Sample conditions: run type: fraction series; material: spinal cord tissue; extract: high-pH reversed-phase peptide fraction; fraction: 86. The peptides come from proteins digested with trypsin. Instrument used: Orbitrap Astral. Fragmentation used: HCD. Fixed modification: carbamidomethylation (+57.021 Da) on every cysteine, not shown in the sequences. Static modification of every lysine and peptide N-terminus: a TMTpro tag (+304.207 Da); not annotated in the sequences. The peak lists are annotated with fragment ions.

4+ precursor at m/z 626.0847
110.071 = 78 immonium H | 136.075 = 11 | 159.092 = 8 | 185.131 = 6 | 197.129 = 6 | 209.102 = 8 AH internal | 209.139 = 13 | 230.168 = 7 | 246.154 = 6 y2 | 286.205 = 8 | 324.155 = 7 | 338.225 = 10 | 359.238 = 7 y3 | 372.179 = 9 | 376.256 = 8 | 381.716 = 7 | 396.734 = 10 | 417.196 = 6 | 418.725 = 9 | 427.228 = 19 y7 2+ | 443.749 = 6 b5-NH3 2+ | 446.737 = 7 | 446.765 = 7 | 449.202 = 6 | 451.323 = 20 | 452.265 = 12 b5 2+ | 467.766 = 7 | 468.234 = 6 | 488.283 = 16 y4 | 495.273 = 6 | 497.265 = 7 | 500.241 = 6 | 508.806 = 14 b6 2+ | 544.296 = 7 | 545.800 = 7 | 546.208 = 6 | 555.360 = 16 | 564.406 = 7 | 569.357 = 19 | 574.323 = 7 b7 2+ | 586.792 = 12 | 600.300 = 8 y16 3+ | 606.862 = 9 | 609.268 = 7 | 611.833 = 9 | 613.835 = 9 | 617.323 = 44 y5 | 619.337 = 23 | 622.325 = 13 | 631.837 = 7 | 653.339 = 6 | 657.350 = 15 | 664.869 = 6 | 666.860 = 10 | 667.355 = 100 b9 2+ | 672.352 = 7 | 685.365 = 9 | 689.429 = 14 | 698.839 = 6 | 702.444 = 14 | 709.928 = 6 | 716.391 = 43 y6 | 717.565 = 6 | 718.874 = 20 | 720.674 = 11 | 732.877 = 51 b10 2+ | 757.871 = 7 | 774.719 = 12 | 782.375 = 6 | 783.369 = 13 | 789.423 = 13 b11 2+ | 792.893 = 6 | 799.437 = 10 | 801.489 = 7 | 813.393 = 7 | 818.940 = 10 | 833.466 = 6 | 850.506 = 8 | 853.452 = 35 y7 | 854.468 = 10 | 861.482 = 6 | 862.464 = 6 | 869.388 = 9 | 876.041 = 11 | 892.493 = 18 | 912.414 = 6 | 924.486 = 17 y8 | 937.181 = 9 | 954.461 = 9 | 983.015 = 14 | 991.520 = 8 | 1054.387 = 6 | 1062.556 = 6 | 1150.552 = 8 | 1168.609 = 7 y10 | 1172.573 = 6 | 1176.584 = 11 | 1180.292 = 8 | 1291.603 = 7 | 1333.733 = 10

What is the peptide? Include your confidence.
RLEEALMADMLAHVEELAR
ID confidence: 0.99
Other contenders: -